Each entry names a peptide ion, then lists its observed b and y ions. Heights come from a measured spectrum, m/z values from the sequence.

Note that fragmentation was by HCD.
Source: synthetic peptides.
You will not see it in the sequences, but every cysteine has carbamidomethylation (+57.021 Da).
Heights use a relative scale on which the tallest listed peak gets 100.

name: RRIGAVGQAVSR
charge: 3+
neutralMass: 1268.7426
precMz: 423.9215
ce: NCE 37
mz: [157.108, 175.119, 242.161, 262.151, 277.680, 327.214, 355.725, 361.219, 419.754, 432.257, 455.272, 504.807, 548.323, 554.352, 557.328, 560.315, 617.337, 710.442, 716.405, 787.442, 838.501, 844.464, 909.538, 957.548]
rel_int: [18, 65, 6, 33, 12, 9, 24, 31, 78, 79, 48, 7, 5, 6, 13, 20, 100, 9, 12, 5, 3, 13, 5, 9]
ion: ["b2^2+", "y1", "b4^2+", "y2", "b5^2+", "b6^2+", "b7^2+", "y3", "b8^2+", "y4", "b9^2+", "b10^2+", "b11^2+", "b5", "y11^2+", "y5", "y6", "b7", "y7", "y8", "b8", "y9", "b9", "y10"]

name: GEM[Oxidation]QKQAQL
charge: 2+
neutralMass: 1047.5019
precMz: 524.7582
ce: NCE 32
mz: [132.102, 187.071, 260.160, 331.198, 334.107, 359.663, 395.182, 431.726, 459.211, 462.165, 496.247, 587.351, 590.260, 715.410, 718.319, 789.356, 862.445, 917.415]
rel_int: [59, 84, 32, 7, 52, 22, 45, 9, 5, 40, 4, 46, 30, 21, 67, 100, 28, 23]
ion: ["y1", "b2", "y2", "y3", "b3", "b6^2+", "b7^2+", "y7^2+", "b8^2+", "b4", "y8^2+", "y5", "b5", "y6", "b6", "b7", "y7", "b8"]

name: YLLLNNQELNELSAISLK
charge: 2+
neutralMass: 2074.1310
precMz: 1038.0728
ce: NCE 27
mz: [147.113, 260.197, 277.155, 347.229, 390.239, 460.313, 503.323, 531.350, 617.366, 618.382, 729.894, 731.466, 786.915, 843.457, 859.467, 860.509, 899.999, 956.541, 974.552, 988.510, 1087.636, 1101.594, 1215.637, 1216.678, 1344.737, 1457.763, 1458.780, 1572.823, 1615.833, 1685.907, 1798.991]
rel_int: [12, 12, 97, 100, 95, 23, 15, 24, 10, 46, 3, 21, 5, 21, 7, 19, 19, 4, 41, 6, 39, 4, 2, 41, 24, 3, 31, 45, 1, 14, 4]
ion: ["y1", "y2", "b2", "y3", "b3", "y4", "b4", "y5", "b5", "y6", "y13^2+", "y7", "y14^2+", "y15^2+", "b7", "y8", "y16^2+", "y17^2+", "y9", "b8", "y10", "b9", "b10", "y11", "y12", "b12", "y13", "y14", "b14", "y15", "y16"]

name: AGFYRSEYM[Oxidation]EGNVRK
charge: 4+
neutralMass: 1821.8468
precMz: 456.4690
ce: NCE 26
mz: [129.066, 147.113, 276.134, 287.177, 303.214, 351.698, 402.282, 425.216, 462.226, 506.748, 516.325, 516.581, 565.603, 573.347, 584.611, 614.785, 702.389, 774.367]
rel_int: [10, 1, 1, 6, 1, 2, 2, 5, 4, 5, 3, 31, 54, 9, 100, 2, 7, 4]
ion: ["b2", "y1", "b3", "y5^2+", "y2", "y6^2+", "y3", "y7^2+", "y11^3+", "y8^2+", "y4", "y12^3+", "y13^3+", "y5", "y14^3+", "y10^2+", "y6", "y12^2+"]

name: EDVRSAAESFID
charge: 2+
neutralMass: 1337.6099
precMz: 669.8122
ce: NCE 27
mz: [134.045, 245.077, 247.129, 394.197, 429.701, 473.217, 481.229, 500.246, 546.751, 603.293, 658.315, 729.353, 858.395, 945.427, 1092.496]
rel_int: [2, 2, 37, 3, 4, 15, 2, 1, 8, 2, 3, 7, 15, 32, 100]
ion: ["y1", "b2", "y2", "y3", "b8^2+", "b9^2+", "y4", "b4", "b10^2+", "b11^2+", "b6", "b7", "b8", "b9", "b10"]

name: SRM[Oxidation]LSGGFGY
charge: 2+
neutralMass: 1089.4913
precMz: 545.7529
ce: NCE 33
mz: [182.081, 239.103, 244.140, 353.171, 386.171, 391.176, 426.705, 455.216, 504.260, 591.292, 648.313, 705.335, 852.403, 909.425]
rel_int: [100, 95, 4, 5, 7, 4, 2, 2, 10, 11, 9, 56, 44, 38]
ion: ["y1", "y2", "b2", "b7^2+", "y3", "b3", "b8^2+", "b9^2+", "b4", "b5", "b6", "b7", "b8", "b9"]

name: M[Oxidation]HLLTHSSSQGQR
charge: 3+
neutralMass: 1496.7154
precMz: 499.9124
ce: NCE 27
mz: [175.119, 285.102, 360.199, 375.192, 398.186, 418.708, 443.710, 462.224, 494.234, 511.270, 550.776, 575.290, 607.318, 612.317, 662.322, 675.847, 749.354, 886.413, 987.460]
rel_int: [5, 26, 11, 29, 16, 21, 21, 5, 100, 5, 29, 24, 74, 13, 45, 24, 66, 5, 3]
ion: ["y1", "b2", "y3", "b6^2+", "b3", "b7^2+", "y8^2+", "b8^2+", "y9^2+", "b4", "y10^2+", "y5", "y11^2+", "b5", "y6", "y12^2+", "y7", "y8", "y9"]

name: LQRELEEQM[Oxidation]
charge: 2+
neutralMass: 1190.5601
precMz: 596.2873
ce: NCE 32
mz: [166.053, 242.150, 294.112, 320.692, 385.214, 398.251, 423.154, 449.735, 513.764, 527.294, 640.378, 769.420, 898.463, 950.425, 1026.521, 1078.483]
rel_int: [96, 8, 13, 1, 3, 13, 2, 4, 2, 25, 39, 83, 100, 9, 49, 2]
ion: ["y1", "b2", "y2", "b5^2+", "b6^2+", "b3", "y3", "b7^2+", "b8^2+", "b4", "b5", "b6", "b7", "y7", "b8", "y8"]

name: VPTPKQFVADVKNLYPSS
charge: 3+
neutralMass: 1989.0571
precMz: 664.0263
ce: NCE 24
mz: [106.050, 193.082, 197.128, 290.135, 298.176, 399.729, 449.263, 453.198, 484.782, 542.295, 591.830, 655.877, 712.898, 769.440, 798.451, 808.420, 846.951, 850.972, 897.519, 907.488, 943.015, 946.002, 968.556, 1022.515, 1083.583, 1093.552, 1182.652]
rel_int: [3, 2, 3, 80, 3, 2, 5, 8, 3, 4, 3, 2, 2, 19, 2, 3, 2, 100, 4, 1, 4, 1, 2, 2, 3, 4, 3]
ion: ["y1", "y2", "b2", "y3", "b3", "b7^2+", "b8^2+", "y4", "b9^2+", "b10^2+", "b11^2+", "b12^2+", "b13^2+", "b14^2+", "b7", "y7", "y15^2+", "b15^2+", "b8", "y8", "b17^2+", "y17^2+", "b9", "y9", "b10", "y10", "b11"]

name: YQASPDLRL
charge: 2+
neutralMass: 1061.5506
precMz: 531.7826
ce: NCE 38
mz: [288.203, 292.129, 307.187, 350.703, 363.166, 401.287, 466.235, 516.314, 613.367, 700.399, 771.436, 899.495]
rel_int: [28, 37, 9, 1, 7, 100, 1, 6, 25, 28, 90, 7]
ion: ["y2", "b2", "y5^2+", "y6^2+", "b3", "y3", "b8^2+", "y4", "y5", "y6", "y7", "y8"]

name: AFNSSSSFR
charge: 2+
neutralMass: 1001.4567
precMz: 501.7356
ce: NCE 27
mz: [175.119, 219.113, 322.187, 333.156, 392.683, 409.219, 420.188, 466.217, 496.251, 583.283, 670.315, 784.358, 931.427]
rel_int: [3, 32, 2, 7, 4, 5, 3, 6, 18, 34, 43, 100, 2]
ion: ["y1", "b2", "y2", "b3", "y7^2+", "y3", "b4", "y8^2+", "y4", "y5", "y6", "y7", "y8"]

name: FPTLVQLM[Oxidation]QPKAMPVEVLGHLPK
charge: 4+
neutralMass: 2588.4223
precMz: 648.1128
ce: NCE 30
mz: [147.113, 244.166, 245.128, 276.169, 332.711, 346.176, 357.250, 382.245, 446.766, 494.309, 544.827, 551.330, 558.329, 610.347, 635.355, 650.360, 664.414, 678.041, 685.879, 686.387, 711.064, 745.067, 748.758, 751.399, 758.439, 763.482, 782.441, 782.762, 799.471, 799.925, 822.469, 849.460, 892.525, 895.986, 913.981, 946.507, 952.528, 963.515, 991.594, 1016.558, 1066.092, 1074.565, 1088.646]
rel_int: [40, 65, 40, 5, 30, 25, 30, 35, 15, 10, 20, 100, 20, 20, 10, 15, 85, 10, 35, 45, 40, 15, 10, 100, 15, 40, 30, 20, 20, 10, 10, 50, 50, 20, 35, 15, 15, 10, 10, 20, 15, 15, 15]
ion: ["y1", "y2", "b2", "y5^2+", "y6^2+", "b3", "y3", "y7^2+", "y8^2+", "y4", "y10^2+", "y5", "b5", "y11^2+", "y17^3+", "b11^2+", "y6", "y18^3+", "b12^2+", "b6", "y19^3+", "b20^3+", "y20^3+", "b13^2+", "y14^2+", "y7", "y21^3+", "b21^3+", "b7", "b14^2+", "y15^2+", "b15^2+", "y8", "y16^2+", "b16^2+", "b8", "y17^2+", "b17^2+", "y9", "y18^2+", "y19^2+", "b9", "y10"]

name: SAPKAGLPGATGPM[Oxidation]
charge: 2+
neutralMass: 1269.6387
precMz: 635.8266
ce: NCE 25
mz: [159.076, 166.053, 256.129, 263.106, 320.127, 421.175, 455.261, 492.212, 504.777, 512.283, 549.234, 553.304, 556.792, 592.311, 625.367, 646.286, 722.420, 759.371, 779.441, 816.392, 850.478, 887.429, 951.526, 1008.547, 1112.577]
rel_int: [7, 10, 3, 100, 76, 41, 6, 3, 1, 5, 3, 3, 97, 2, 47, 75, 2, 2, 2, 2, 21, 2, 18, 21, 5]
ion: ["b2", "y1", "b3", "y2", "y3", "y4", "b5", "y5", "b12^2+", "b6", "y6", "b13^2+", "y12^2+", "y13^2+", "b7", "y7", "b8", "y8", "b9", "y9", "b10", "y10", "b11", "b12", "y12"]